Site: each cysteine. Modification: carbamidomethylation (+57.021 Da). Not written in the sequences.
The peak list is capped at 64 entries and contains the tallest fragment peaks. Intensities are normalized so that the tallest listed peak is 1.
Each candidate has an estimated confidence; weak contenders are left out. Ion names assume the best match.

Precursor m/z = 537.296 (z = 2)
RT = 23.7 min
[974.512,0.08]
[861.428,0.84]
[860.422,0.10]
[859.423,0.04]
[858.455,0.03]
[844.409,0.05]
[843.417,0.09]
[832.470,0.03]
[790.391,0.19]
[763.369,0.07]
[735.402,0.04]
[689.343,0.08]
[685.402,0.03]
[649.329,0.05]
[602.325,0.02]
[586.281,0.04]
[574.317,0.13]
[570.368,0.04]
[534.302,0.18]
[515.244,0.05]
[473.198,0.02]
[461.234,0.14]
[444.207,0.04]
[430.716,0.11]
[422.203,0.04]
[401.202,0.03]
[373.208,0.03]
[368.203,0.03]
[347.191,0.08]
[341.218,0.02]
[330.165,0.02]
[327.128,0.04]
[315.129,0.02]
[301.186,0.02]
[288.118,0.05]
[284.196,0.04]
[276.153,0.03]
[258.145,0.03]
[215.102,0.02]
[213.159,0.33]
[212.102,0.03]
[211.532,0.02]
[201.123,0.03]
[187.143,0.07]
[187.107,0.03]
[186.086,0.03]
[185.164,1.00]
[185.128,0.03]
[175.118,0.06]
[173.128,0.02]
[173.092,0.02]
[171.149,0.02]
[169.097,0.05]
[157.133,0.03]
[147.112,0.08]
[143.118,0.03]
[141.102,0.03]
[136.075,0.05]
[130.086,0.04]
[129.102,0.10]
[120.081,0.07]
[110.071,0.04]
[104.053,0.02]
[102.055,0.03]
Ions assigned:
102.055  imm. E
129.102  y(1)-H2O
130.086  y(1)-NH3
147.112  y(1)
157.133  internal-IA-CO
173.092  internal-AT
185.128  internal-IA
185.164  a(2)
186.086  internal-NA
213.159  b(2)
258.145  y(2)-H2O
276.153  y(2)
284.196  b(3)
288.118  internal-ATD
315.129  internal-NAE
330.165  y(3)-NH3
347.191  y(3)
401.202  internal-IATD
444.207  y(4)-NH3
461.234  y(4)
574.317  y(5)
689.343  y(6)
790.391  y(7)
843.417  y(8)-H2O
844.409  y(8)-NH3
861.428  y(8)
974.512  y(9)
Leading candidate: VIATDINAEK (confidence 0.99)
Calculated mass: 1072.5764 Da | Source protein: Dehydrogenase/reductase SDR family member 6 (LOC116290964, A0A6P8HG57) | Protein positions: 39-48

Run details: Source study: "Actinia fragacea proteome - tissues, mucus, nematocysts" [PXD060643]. In terms of species, the sample is from Actinia fragacea. Experimental condition: material: nematocysts; extract: SDT buffer protein extract, trypsin digest. Proteins were proteolysed with trypsin. The peptides were measured on Q Exactive HF.